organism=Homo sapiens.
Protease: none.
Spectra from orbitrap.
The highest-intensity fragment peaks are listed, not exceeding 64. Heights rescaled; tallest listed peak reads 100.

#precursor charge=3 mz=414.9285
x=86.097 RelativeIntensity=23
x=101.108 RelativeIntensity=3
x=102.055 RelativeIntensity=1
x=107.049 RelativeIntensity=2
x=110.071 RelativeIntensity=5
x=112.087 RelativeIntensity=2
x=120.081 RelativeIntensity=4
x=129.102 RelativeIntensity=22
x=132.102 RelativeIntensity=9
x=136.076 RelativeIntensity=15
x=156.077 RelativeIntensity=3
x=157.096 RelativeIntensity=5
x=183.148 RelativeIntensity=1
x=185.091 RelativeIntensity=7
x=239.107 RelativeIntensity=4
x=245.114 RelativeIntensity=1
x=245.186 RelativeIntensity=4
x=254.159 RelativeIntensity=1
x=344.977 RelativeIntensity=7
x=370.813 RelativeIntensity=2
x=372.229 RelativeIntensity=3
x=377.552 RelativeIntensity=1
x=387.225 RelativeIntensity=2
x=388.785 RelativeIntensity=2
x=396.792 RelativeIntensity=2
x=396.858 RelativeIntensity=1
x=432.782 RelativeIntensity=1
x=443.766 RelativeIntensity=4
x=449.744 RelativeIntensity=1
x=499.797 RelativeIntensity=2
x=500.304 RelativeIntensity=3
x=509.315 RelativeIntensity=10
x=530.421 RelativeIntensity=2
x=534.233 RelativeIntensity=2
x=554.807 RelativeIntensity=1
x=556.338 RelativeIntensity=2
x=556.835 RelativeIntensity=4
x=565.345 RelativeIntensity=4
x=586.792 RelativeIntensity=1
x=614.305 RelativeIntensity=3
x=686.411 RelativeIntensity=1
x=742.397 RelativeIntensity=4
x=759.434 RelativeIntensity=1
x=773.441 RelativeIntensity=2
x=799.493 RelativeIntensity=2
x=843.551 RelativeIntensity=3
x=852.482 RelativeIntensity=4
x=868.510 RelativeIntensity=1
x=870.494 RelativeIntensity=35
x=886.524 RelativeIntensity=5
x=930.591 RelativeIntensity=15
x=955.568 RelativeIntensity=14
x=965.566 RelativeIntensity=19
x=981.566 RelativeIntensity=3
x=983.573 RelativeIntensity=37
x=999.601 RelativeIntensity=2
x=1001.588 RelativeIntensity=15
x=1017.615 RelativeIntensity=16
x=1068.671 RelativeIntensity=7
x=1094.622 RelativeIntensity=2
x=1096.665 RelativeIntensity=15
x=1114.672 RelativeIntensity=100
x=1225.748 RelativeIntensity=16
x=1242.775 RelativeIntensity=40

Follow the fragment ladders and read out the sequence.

In neutral form, the 3+ precursor at m/z 414.9285 has a mass of 1241.764 Da.

y series | from C-terminus | start H2O + H+ (19.018):
y1 132.102: +113.084 = L/I
y2 245.186: +113.084 = L/I
y(n) 843.551: +598.365 = a gap of unknown composition
y(n) 930.591: +87.040 = S
y(n) 1017.615: +87.024 = S
y(n) 1114.672: +97.057 = P
Step from the final y ion to the whole peptide (MH+): 128.10 = K

Take a proton (1.007) as the start and read the b series from the N-terminus:
b(n) 742.397: +741.390 = a gap of unknown composition
b(n) 870.494: +128.097 = K
MH+ - H2O - last b ion: 354.27 = a gap of unknown composition

Given the precursor mass, the b ion at 742.397 and the y ion at 843.551 break bonds that are 342.17 apart: a gap consistent with R + W
Given the precursor mass, the b ion at 870.494 and the y ion at 245.186 break bonds that are 128.10 apart: K

Together the steps give KPSS[342.17 Da]KKLL, with each open stretch written as its mass. L = Leu or Ile.

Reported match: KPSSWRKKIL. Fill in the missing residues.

The gap of 342.17 is WR, calculated 342.180.
The peptide's calculated mass is 1241.761 Da.

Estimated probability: 0.99
Ions assigned:
  86.097 immonium L/I
  101.108 a1
  112.087 immonium R-NH3
  132.102 y1
  157.096 b3²⁺
  185.091 PS internal
  245.186 y2
  372.229 y9³⁺
  499.797 b8²⁺
  500.304 y8-H2O²⁺
  509.315 y8²⁺
  556.338 b9²⁺
  614.305 PSSWR internal
  742.397 b6
  843.551 y6
  852.482 b7-H2O
  870.494 b7
  930.591 y7
  981.566 b8-NH3
  999.601 y8-H2O
  1017.615 y8
  1096.665 y9-H2O
  1114.672 y9